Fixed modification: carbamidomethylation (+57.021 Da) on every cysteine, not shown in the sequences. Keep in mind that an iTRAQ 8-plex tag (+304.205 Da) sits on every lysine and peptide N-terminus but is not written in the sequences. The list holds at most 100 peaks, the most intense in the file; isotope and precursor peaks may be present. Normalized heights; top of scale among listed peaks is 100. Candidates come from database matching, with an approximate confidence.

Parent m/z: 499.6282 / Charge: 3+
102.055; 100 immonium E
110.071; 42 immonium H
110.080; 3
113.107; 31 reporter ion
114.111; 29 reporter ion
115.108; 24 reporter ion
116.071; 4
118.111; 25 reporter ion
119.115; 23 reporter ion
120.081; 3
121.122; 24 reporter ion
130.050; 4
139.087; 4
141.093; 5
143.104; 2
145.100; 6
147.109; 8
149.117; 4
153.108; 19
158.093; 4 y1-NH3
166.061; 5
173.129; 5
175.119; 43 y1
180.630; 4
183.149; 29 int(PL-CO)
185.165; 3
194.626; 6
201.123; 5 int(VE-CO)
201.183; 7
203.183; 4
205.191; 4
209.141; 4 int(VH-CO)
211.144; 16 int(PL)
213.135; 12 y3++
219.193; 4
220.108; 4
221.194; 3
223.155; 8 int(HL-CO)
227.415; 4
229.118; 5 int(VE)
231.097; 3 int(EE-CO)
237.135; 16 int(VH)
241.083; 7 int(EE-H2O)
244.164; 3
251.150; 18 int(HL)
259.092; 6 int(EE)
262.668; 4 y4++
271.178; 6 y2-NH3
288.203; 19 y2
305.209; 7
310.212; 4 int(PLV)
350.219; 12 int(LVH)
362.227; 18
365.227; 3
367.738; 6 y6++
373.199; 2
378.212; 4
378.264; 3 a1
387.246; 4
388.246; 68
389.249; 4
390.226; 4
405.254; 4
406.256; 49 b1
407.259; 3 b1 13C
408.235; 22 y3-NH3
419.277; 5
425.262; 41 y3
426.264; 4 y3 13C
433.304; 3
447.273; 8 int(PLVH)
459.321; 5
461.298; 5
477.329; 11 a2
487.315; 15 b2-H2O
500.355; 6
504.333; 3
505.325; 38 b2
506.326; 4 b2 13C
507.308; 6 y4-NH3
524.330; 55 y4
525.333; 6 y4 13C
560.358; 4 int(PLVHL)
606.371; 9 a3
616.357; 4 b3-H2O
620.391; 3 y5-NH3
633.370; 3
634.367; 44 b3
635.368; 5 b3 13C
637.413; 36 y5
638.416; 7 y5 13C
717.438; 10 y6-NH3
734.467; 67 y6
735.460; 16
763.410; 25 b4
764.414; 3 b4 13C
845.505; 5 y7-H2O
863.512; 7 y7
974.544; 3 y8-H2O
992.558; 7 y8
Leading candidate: TVEEPLVHLR
Conf.: confident
Runners-up: none
Monoisotopic mass: 1495.8665 Da
Intensity explained: 79%
Backbone bonds with an ion: 9 of 9
Protein match: COMM domain containing 4 (COMMD4, A0A8C2R7K1)
Residues: 149-158
Taxon: Capra hircus
Order taken from the database: none

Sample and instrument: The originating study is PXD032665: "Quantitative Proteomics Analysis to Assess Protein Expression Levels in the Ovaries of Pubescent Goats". This sample is of Capra hircus origin. Sample conditions: strain: Anhui white goat; material: ovary; itraq mix: prepubertal and pubertal ovaries. The enzyme used for digestion was trypsin. Instrument | Q Exactive HF.